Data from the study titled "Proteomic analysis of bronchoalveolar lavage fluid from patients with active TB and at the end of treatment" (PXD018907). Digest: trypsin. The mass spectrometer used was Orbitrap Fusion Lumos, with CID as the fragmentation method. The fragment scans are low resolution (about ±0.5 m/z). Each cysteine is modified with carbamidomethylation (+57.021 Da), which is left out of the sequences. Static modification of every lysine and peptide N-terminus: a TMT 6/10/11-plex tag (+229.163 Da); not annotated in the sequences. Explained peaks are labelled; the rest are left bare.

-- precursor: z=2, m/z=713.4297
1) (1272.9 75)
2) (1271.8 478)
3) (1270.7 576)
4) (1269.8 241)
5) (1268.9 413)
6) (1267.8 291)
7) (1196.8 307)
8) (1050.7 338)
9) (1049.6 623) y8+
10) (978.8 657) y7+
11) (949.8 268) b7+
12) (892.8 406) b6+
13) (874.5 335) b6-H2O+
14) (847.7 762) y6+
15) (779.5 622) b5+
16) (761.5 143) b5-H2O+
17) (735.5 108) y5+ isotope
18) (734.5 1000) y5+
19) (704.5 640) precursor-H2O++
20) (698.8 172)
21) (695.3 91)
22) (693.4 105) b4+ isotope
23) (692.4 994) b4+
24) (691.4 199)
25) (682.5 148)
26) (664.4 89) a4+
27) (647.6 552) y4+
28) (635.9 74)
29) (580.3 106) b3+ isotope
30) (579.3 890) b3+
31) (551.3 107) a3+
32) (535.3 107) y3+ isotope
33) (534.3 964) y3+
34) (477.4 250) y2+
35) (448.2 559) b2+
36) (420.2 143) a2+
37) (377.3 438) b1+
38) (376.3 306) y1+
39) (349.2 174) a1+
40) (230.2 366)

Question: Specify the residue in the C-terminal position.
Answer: Residue: lysine (K).

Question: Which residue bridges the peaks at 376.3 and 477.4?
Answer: The residue mass of threonine (T) is 101.0, which matches the gap of 101.1.

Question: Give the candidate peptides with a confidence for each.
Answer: FAMLSLGTK
How sure: secure, 99%

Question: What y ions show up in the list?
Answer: y1, y2, y3, y4, y5, y6, y7 and y8.

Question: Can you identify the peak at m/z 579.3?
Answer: At m/z 579.3 the ion is b3+, which denotes the first 3 residues (FAM), charge 1+.

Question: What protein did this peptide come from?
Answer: Alpha-1-antitrypsin (SERPINA1, P01009), residues 85 to 93; the same sequence is also encoded elsewhere (other genes: 1).

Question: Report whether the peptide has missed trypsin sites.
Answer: Count: 0.